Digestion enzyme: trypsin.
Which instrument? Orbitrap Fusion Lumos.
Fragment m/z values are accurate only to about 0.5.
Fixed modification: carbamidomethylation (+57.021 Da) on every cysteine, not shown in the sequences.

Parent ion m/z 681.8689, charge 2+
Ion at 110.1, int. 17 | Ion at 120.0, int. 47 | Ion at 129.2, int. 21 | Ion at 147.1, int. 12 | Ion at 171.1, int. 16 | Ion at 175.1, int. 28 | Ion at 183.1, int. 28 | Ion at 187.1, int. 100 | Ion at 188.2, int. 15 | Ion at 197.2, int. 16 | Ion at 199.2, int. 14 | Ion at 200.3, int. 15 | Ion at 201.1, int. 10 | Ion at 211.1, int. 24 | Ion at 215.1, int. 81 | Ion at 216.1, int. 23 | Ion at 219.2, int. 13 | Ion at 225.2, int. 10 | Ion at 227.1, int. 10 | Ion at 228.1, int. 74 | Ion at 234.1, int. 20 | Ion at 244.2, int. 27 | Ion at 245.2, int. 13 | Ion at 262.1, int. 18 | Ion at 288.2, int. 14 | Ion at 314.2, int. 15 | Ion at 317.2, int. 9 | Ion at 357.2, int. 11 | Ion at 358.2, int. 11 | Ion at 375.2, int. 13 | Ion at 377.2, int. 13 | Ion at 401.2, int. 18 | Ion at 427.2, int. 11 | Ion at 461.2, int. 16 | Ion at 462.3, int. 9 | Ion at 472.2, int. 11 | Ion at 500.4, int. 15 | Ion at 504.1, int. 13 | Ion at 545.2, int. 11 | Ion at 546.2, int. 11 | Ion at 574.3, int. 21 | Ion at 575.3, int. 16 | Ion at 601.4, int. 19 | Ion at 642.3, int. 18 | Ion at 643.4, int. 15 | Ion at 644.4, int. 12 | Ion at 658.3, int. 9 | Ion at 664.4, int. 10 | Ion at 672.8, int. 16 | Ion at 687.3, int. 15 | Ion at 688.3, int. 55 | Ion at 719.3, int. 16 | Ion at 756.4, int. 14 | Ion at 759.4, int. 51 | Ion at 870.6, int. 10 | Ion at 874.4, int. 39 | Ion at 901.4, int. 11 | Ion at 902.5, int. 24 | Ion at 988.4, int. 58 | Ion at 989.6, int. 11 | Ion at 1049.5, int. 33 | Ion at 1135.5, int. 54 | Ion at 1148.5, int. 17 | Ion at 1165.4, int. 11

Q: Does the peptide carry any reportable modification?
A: No, none to report.

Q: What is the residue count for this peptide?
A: 12 residues in total.

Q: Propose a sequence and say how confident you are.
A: LNFNDASTVLLR (confidence 0.90)

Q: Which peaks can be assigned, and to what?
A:
175.1	y1
288.2	y2
401.2	y3
500.4	y4
601.4	y5
688.3	y6
759.4	y7
874.4	y8
988.4	y9
1135.5	y10
228.1	b2
375.2	b3
211.1	b2-NH3
472.2	b4-NH3
461.2	a4
672.8	p-H2O(2+)
120.0	imm F
989.6	y9 isotope

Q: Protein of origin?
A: Uncharacterized protein (SPN3US_0262, G5DF05), residues 391 to 402.